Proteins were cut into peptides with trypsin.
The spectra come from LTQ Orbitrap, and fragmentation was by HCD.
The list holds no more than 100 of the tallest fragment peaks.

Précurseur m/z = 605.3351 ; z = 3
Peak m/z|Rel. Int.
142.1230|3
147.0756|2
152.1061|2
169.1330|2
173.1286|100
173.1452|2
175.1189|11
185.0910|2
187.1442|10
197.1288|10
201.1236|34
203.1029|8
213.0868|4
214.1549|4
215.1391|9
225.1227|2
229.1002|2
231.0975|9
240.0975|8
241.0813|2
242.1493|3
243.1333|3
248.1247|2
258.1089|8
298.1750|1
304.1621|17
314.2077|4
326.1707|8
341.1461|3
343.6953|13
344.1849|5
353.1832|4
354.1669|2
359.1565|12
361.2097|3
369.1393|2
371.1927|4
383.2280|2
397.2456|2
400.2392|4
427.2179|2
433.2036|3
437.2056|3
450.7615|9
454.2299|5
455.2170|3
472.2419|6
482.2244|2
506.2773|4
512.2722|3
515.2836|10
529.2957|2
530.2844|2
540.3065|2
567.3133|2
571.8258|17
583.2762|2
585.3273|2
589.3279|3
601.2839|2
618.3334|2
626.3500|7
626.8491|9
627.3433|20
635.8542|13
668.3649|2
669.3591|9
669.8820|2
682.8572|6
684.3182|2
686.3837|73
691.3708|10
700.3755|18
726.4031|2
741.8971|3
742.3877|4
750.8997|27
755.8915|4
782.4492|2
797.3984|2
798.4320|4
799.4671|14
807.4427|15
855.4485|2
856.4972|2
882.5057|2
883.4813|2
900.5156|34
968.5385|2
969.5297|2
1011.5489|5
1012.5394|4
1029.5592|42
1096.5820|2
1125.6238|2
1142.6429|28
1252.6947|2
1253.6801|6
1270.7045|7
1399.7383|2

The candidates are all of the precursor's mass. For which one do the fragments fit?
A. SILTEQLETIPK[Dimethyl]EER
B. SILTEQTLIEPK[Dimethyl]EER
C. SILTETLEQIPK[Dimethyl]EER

SILTEQLETIPK[Dimethyl]EER, option A.

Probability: 90%
Assigned peaks: 173.1286 = a2, 175.1189 = y1, 187.1442 = int(LT-28), 197.1288 = int(LT-18), 201.1236 = b2, 203.1029 = int(TE-28), 213.0868 = int(TE-18), 214.1549 = int(QL-28), 215.1391 = int(LT), 225.1227 = int(LE-18), 231.0975 = int(TE), 240.0975 = int(EQ-18), 242.1493 = int(QL), 243.1333 = int(LE), 258.1089 = int(EQ), 304.1621 = y2, 314.2077 = b3, 326.1707 = int(LTE-18), 341.1461 = int(TEQ-18), 343.6953 = y5^2, 344.1849 = int(LTE), 353.1832 = int(EQL-18), 359.1565 = int(TEQ), 371.1927 = int(EQL), 383.2280 = int(PK[Dimethyl]E), 397.2456 = b4-18, 400.2392 = y6^2, 433.2036 = y3, 450.7615 = y7^2, 472.2419 = int(LTEQ), 506.2773 = y8-18^2, 512.2722 = int(PK[Dimethyl]EE), 515.2836 = y8^2, 571.8258 = y9^2, 589.3279 = y4, 626.8491 = y10-18^2, 627.3433 = y10-17^2, 635.8542 = y10^2, 669.3591 = y5-17, 686.3837 = y5, 691.3708 = y11-18^2, 700.3755 = y11^2, 741.8971 = y12-18^2, 742.3877 = y12-17^2, 750.8997 = y12^2, 798.4320 = y13-18^2, 799.4671 = y6, 807.4427 = y13^2, 882.5057 = y7-18, 883.4813 = y7-17, 900.5156 = y7, 1011.5489 = y8-18, 1012.5394 = y8-17, 1029.5592 = y8, 1125.6238 = y9-17, 1142.6429 = y9, 1252.6947 = y10-18, 1253.6801 = y10-17, 1270.7045 = y10, 1399.7383 = y11